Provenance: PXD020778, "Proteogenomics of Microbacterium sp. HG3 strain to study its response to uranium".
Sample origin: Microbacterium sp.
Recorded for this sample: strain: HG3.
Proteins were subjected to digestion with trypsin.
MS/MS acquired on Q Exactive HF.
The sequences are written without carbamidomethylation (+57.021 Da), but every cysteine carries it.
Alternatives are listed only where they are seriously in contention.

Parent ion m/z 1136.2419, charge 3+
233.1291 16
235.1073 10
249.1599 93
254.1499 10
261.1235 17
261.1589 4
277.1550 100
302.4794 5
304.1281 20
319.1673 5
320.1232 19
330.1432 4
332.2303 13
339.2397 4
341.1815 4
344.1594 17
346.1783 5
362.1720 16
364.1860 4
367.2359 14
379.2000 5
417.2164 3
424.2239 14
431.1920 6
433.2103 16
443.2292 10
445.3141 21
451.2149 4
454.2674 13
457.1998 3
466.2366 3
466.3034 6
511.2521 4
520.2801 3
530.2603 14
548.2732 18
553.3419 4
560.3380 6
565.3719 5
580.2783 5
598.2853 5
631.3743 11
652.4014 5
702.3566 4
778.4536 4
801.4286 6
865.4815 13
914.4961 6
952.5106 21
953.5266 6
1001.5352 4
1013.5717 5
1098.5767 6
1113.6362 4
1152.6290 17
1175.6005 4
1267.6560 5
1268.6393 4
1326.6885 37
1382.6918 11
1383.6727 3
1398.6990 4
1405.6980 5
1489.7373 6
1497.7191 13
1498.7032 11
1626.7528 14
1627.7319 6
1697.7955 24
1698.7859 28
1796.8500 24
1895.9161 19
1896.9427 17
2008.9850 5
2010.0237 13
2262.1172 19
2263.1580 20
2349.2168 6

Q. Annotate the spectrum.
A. 332.2303: y3 +KGK, 445.3141: y4 +L, 560.3380: y5 +D, 631.3743: y6 +A, 778.4536: y7 +F, 865.4815: y8 +S, 952.5106: y9 +S, 1152.6290: y11 +SI, 1267.6560: y12 +D, 1382.6918: y13 +D, 1497.7191: y14 +D, 1626.7528: y15 +E, 1697.7955: y16 +A, 1796.8500: y17 +V, 1895.9161: y18 +V, 2008.9850: y19 +I, 2262.1172: y22 +PGV, 2349.2168: y23 +S, 277.1550: b2 +YL, 424.2239: b3 +F, 511.2521: b4 +S, 598.2853: b5 +S, 1398.6990: b13, 580.2783: b5-18, 249.1599: a2, 233.1291: internal PY-28, 235.1073: internal FS, 254.1499: internal PGV, 261.1235: internal PY, 261.1589: internal LF, 341.1815: internal VSPG, 344.1594: internal PYT-18, 346.1783: internal YTV-18, 362.1720: internal PYT, 364.1860: internal YTV, 367.2359: internal PGVI, 466.3034: internal PGVIV, 548.2732: internal PYTVS, 565.3719: internal PGVIVV, 1698.7859: y16 13C

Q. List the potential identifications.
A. YLFSSPYTVSPGVIVVAEDDDSISSFADLKGK
Estimated confidence: 99%

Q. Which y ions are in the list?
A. y3, y4, y5, y6, y7, y8, y9, y11, y12, y13, y14, y15, y16, y17, y18, y19, y22 and y23.

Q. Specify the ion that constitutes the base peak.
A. The identity of the m/z 277.1550 peak is b2: the first 2 residues (YL), charge 1+.